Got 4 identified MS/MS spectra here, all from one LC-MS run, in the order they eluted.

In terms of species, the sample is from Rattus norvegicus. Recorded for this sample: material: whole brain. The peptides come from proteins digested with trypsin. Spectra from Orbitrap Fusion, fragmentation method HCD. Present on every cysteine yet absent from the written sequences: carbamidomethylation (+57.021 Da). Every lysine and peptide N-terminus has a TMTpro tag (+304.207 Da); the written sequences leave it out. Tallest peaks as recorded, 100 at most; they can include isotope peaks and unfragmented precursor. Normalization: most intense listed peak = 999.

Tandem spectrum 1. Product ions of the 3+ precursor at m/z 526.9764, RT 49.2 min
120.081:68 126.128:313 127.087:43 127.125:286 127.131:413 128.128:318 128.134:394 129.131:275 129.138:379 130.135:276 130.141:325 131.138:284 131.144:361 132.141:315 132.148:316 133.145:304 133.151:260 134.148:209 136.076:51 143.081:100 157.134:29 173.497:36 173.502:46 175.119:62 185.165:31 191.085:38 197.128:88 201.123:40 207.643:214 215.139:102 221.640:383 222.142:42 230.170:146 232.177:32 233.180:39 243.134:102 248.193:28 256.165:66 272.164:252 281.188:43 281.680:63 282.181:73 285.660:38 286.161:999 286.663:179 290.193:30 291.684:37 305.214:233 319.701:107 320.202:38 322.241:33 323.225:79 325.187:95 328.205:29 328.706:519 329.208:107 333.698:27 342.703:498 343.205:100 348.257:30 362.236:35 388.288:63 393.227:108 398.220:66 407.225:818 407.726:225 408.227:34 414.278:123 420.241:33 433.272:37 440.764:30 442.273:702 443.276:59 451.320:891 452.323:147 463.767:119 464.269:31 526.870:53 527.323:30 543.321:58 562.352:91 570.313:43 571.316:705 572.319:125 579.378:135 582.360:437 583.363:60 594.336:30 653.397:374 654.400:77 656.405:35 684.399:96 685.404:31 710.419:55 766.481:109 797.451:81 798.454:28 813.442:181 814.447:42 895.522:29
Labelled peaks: y1 +K 451.32 | y2 +M 582.36 | y2++ 291.68 | y3 +A 653.40 | y4 +L 766.48 | y5 +E 895.52 | b1 +H 442.27 | b1++ 221.64 | b2 +E 571.32 | b2++ 286.16 | b3 +I 684.40 | b3++ 342.70 | b4 +E 813.44 | b4++ 407.23 | b5++ +L 463.77 | b3-H2O++ 333.70 | b4-H2O++ 398.22 | a1 414.28 | a2 543.32 | a3 656.41 | int. EI-CO 215.14 | int. EI 243.13 | tag ion 305.21 | reporter 126.13 | reporter 127.13 | reporter 127.13 | reporter 128.13 | reporter 128.13 | reporter 129.13 | reporter 129.14 | reporter 130.14 | reporter 130.14 | reporter 131.14 | reporter 131.14 | reporter 132.14 | reporter 132.15 | reporter 133.15 | reporter 133.15 | reporter 134.15 | b1++ iso1 222.14 | b2++ iso1 286.66 | b3++ iso1 343.21 | b4++ iso1 407.73 | b4++ iso2 408.23 | b1 iso1 443.28 | y1 iso1 452.32 | b5++ iso1 464.27 | b2 iso1 572.32 | y2 iso1 583.36 | y3 iso1 654.40 | b3 iso1 685.40 | b4 iso1 814.45
Rank 1: HEIELAMK (confidence 99%)
Modified residues: only the fixed ones; Monoisotopic mass: 1577.9096 Da; Share of listed intensity explained: 79%; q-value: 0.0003; From protein: RUN and FYVE domain containing 2 (Rufy2, A0A0G2K4D6)

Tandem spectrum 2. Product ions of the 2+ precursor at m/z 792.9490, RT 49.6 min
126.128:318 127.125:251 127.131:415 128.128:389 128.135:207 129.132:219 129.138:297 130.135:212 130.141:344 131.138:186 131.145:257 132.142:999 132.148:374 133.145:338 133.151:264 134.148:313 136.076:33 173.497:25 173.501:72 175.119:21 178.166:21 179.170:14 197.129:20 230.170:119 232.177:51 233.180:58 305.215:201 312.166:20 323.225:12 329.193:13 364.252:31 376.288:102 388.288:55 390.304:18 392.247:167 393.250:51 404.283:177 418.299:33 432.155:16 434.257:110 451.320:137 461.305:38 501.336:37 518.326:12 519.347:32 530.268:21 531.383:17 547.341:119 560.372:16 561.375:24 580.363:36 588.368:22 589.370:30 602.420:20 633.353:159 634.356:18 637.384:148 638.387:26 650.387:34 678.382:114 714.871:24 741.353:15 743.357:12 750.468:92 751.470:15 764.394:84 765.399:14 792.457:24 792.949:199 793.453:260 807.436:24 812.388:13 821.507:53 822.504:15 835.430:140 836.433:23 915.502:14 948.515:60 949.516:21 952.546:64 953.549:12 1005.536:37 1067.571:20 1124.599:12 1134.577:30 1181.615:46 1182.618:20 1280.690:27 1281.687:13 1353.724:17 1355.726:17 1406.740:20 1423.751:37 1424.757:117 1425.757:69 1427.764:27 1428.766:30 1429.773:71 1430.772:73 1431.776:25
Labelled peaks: y1 +K 451.32 | y2 +E 580.36 | y3 +G 637.38 | y4 +L 750.47 | y5 +A 821.51 | y6 +M 952.55 | y7 +D 1067.57 | y8 +G 1124.60 | y9 +G 1181.62 | b1 +V 404.28 | b2 +G 461.31 | b3 +G 518.33 | b4 +D 633.35 | b5 +M 764.39 | b6 +A 835.43 | b7 +L 948.52 | b8 +G 1005.54 | b9 +E 1134.58 | a1 376.29 | a6 807.44 | prec++ 792.95 | tag ion 305.22 | reporter 126.13 | reporter 127.13 | reporter 127.13 | reporter 128.13 | reporter 128.14 | reporter 129.13 | reporter 129.14 | reporter 130.14 | reporter 130.14 | reporter 131.14 | reporter 131.15 | reporter 132.14 | reporter 132.15 | reporter 133.15 | reporter 133.15 | reporter 134.15 | b4 iso1 634.36 | y3 iso1 638.39 | y4 iso1 751.47 | b5 iso1 765.40 | prec++ iso1 793.45 | y5 iso1 822.50 | b6 iso1 836.43 | b7 iso1 949.52 | y6 iso1 953.55 | y9 iso1 1182.62
Rank 1: VGGDMALGEK (confidence 99%)
Modified residues: only the fixed ones; Monoisotopic mass: 1583.8838 Da; Share of listed intensity explained: 79%; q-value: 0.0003; From protein: AHNAK nucleoprotein 2 (Ahnak2, A0A8I6AAE1)

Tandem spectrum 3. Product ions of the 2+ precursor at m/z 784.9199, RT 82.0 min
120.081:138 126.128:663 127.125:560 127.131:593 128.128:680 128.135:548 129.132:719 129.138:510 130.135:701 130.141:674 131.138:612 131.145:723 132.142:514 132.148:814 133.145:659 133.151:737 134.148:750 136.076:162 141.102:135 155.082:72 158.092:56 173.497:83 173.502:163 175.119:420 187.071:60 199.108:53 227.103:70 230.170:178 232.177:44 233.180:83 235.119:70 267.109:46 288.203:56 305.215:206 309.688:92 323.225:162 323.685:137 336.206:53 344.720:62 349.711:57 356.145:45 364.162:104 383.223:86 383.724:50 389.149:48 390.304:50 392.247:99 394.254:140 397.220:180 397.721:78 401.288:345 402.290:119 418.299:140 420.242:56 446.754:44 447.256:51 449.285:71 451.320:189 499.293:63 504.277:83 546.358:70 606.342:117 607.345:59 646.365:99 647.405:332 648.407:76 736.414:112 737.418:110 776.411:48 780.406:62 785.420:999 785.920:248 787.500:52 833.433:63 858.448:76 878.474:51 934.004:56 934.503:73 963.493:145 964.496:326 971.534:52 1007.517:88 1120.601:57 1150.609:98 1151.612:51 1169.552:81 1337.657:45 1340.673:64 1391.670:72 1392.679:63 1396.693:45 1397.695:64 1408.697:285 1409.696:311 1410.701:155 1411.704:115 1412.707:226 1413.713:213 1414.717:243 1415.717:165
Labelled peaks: y1 +R 175.12 | y2 +L 288.20 | y3 +L 401.29 | y8 963.49 | b1 +S 392.25 | b3 +VD 606.34 | b5 +SS 780.41 | y1-NH3 158.09 | y4-NH3 499.29 | y7-H2O 858.45 | prec-NH3++ 776.41 | tag ion 305.22 | reporter 126.13 | reporter 127.13 | reporter 127.13 | reporter 128.13 | reporter 128.14 | reporter 129.13 | reporter 129.14 | reporter 130.14 | reporter 130.14 | reporter 131.14 | reporter 131.15 | reporter 132.14 | reporter 132.15 | reporter 133.15 | reporter 133.15 | reporter 134.15 | y3 iso1 402.29 | b3 iso1 607.35
Rank 1: SVDSSLCDLLR (confidence 99%)
Modified residues: only the fixed ones; Monoisotopic mass: 1567.8200 Da; Share of listed intensity explained: 59%; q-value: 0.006

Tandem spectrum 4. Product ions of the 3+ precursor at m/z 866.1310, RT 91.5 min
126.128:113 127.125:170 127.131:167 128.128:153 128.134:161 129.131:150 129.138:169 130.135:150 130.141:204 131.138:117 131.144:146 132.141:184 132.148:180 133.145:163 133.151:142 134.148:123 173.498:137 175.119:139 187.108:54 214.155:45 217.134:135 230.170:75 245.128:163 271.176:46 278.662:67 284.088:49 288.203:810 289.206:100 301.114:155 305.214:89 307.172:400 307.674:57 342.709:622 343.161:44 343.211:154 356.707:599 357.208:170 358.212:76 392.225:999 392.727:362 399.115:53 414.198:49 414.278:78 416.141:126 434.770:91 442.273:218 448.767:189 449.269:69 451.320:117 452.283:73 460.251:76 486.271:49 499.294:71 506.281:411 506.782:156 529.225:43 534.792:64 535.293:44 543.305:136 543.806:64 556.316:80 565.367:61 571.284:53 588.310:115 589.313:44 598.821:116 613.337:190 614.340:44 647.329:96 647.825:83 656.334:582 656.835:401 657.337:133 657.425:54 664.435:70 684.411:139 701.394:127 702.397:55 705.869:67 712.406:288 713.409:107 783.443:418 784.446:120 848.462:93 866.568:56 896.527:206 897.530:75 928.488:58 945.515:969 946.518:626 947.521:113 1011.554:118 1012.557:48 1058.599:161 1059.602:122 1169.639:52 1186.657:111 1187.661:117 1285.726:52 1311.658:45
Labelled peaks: y1 +R 175.12 | y2 +L 288.20 | y4 +GD 460.25 | y5 +Q 588.31 | y6 +L 701.39 | y7 +F 848.46 | y8 +P 945.52 | y9 +I 1058.60 | y10 +Q 1186.66 | y11 +V 1285.73 | b1 +H 442.27 | b2 +G 499.29 | b3 +G 556.32 | b3++ 278.66 | b4 +G 613.34 | b4++ 307.17 | b5 +V 712.41 | b5++ 356.71 | b6 +A 783.44 | b6++ 392.23 | b7 +I 896.53 | b7++ 448.77 | b8 +D 1011.55 | b8++ 506.28 | b9++ +G 534.79 | b10++ +Q 598.82 | b11 +D 1311.66 | b11++ 656.33 | b12++ +V 705.87 | y2-NH3 271.18 | y5-NH3 571.28 | y8-NH3 928.49 | y10-NH3 1169.64 | b11-H2O++ 647.33 | a1 414.28 | a5 684.41 | int. PF-CO 217.13 | int. PF 245.13 | int. DGQ 301.11 | int. QDV 343.16 | int. IPF 358.21 | int. IDGQ 414.20 | int. DGQD 416.14 | int. QIPF 486.27 | tag ion 305.21 | reporter 126.13 | reporter 127.13 | reporter 127.13 | reporter 128.13 | reporter 128.13 | reporter 129.13 | reporter 129.14 | reporter 130.14 | reporter 130.14 | reporter 131.14 | reporter 131.14 | reporter 132.14 | reporter 132.15 | reporter 133.15 | reporter 133.15 | reporter 134.15 | y2 iso1 289.21 | b4++ iso1 307.67 | b5++ iso1 357.21 | b6++ iso1 392.73 | b7++ iso1 449.27 | b8++ iso1 506.78 | b9++ iso1 535.29 | y5 iso1 589.31 | b4 iso1 614.34 | b11-H2O++ iso1 647.83 | b11++ iso1 656.84 | b11++ iso2 657.34 | y6 iso1 702.40 | b5 iso1 713.41 | b6 iso1 784.45 | b7 iso1 897.53 | y8 iso1 946.52 | y8 iso2 947.52 | b8 iso1 1012.56 | y9 iso1 1059.60 | y10 iso1 1187.66
Rank 1: HGGGVAIDGQDVQIPFLQGDLR (confidence 99%)
Modified residues: only the fixed ones; Monoisotopic mass: 2595.3730 Da; Share of listed intensity explained: 88%; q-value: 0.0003; From protein: von Willebrand factor (Vwf, F1M957)